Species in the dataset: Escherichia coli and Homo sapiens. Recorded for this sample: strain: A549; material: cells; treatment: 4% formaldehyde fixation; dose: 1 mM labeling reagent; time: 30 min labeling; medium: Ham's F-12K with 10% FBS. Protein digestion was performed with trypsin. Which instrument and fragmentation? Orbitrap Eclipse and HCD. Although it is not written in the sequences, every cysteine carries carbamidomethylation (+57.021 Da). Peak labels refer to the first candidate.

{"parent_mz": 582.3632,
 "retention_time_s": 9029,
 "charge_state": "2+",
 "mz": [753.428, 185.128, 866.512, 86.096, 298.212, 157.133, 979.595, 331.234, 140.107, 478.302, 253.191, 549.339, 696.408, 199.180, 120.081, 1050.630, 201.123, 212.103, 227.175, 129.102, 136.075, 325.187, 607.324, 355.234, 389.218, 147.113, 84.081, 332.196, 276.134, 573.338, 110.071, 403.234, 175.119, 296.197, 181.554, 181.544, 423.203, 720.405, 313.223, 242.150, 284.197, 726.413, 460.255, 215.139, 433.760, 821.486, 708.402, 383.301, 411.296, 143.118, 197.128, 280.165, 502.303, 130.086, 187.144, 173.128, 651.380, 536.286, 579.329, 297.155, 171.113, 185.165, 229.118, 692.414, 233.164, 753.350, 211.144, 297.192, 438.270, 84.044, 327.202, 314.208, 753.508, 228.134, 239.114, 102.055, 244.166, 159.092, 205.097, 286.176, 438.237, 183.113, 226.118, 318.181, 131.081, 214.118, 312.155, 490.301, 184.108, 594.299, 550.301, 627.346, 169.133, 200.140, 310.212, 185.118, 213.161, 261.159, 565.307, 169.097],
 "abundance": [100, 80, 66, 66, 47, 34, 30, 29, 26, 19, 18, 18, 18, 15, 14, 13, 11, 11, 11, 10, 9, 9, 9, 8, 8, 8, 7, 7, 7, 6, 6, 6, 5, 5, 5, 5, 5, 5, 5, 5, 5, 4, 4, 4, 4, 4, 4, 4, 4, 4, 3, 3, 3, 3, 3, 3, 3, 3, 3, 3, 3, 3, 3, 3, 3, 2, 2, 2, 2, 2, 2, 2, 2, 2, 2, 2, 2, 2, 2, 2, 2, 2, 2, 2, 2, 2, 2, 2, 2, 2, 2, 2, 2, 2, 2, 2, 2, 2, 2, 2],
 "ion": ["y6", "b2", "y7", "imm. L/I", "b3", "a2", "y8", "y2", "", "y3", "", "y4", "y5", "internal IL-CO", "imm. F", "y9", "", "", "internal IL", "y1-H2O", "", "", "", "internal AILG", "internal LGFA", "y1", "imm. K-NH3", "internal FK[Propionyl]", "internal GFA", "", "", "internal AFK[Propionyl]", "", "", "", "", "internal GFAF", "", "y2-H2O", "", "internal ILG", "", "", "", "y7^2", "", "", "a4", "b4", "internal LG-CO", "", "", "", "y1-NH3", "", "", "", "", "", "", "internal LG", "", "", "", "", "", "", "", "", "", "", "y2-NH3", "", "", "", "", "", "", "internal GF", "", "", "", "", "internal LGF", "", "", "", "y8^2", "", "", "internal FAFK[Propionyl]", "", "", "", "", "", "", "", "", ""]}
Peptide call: IAILGFAFK[Propionyl]K - highly likely
PTMs: propionylation on K9
Theoretical neutral mass: 1162.7114 Da
Intensity explained: 72%
Protein: UDP-glucose 6-dehydrogenase (UGDH, O60701)
Location: 331-340
Observed mass: 1162.712 Da